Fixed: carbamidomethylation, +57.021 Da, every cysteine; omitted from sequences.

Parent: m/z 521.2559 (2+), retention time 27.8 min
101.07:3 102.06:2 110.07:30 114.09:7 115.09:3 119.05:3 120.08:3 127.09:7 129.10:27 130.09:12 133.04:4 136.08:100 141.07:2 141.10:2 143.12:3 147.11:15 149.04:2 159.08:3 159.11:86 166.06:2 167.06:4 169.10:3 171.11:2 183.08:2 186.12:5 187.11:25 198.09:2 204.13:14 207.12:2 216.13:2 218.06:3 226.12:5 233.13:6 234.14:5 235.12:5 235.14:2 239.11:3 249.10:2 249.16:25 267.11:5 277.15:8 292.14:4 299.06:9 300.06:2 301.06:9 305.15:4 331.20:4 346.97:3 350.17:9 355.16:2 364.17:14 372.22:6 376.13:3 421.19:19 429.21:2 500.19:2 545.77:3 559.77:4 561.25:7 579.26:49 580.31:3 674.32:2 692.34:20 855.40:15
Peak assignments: 147.11 -> y1, 204.13 -> y2, 364.17 -> y3, 421.19 -> y4, 579.26 -> y6, 692.34 -> y7, 855.40 -> y8, 187.11 -> b2, 350.17 -> b3, 129.10 -> y1-18, 130.09 -> y1-17, 186.12 -> y2-18, 561.25 -> y6-18, 674.32 -> y7-18, 169.10 -> b2-18, 159.11 -> a2, 141.07 -> int GT-18, 143.12 -> int LG-28, 159.08 -> int GT, 171.11 -> int LG, 218.06 -> int GC, 249.16 -> int YL-28, 277.15 -> int YL, 376.13 -> int GTGC, 133.04 -> immonium C(cam), 136.08 -> immonium Y
Suggested sequence: SVYLGTGCGK
Assignment confidence: almost certain, 99%
Modifications: only the fixed ones
Formula: C44H72N12O15S
Calculated monoisotopic mass: 1040.4961 Da
Precursor error: +1.1 ppm
Cleavages seen: 7 of 9
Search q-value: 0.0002
Protein: CDKN2A-interacting protein (Cdkn2aip, Q8BI72)
Position in protein: 492-501
Taxon: Mus musculus
Residues the ladder does not order: S1-V2, G5-T6

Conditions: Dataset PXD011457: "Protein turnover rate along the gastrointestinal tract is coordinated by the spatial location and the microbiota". Species of origin: Mus musculus. Conditions of this sample: fraction: SAX fraction pH 11. For digestion, trypsin was used. The data were collected using HCD fragmentation.